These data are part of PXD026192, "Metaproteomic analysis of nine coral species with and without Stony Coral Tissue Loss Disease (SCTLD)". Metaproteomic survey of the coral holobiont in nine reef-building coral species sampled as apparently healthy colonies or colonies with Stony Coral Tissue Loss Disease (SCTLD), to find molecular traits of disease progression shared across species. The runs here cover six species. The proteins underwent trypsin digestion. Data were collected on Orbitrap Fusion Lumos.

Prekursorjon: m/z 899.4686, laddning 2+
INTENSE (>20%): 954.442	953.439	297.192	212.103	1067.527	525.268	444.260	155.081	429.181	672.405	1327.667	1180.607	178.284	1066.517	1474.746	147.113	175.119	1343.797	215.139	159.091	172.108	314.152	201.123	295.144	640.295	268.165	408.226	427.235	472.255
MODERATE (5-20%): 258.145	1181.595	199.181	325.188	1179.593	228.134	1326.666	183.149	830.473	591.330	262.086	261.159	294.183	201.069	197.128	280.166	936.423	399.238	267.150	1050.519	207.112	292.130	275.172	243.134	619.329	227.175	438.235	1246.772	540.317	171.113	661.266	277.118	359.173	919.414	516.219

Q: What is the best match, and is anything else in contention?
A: GPGLFFILPCIDSYQK [0.99]

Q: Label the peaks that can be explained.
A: y8 953.439 | a4 297.192 | b3 212.103 | y4 525.268 | a5 444.260 | b2 155.081 | internal PCID 429.181 | y9 1066.517 | y1 147.113 | internal LPC 314.152 | y5 640.295 | internal PGL 268.165 | internal LFF 408.226 | internal ILPC 427.235 | b5 472.255 | y2-17 258.145 | b4 325.188 | y10 1179.593 | y11 1326.666 | a6 591.330 | y8-17 936.423 | y2 275.172 | b6 619.329 | y3 438.235

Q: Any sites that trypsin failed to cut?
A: None were missed.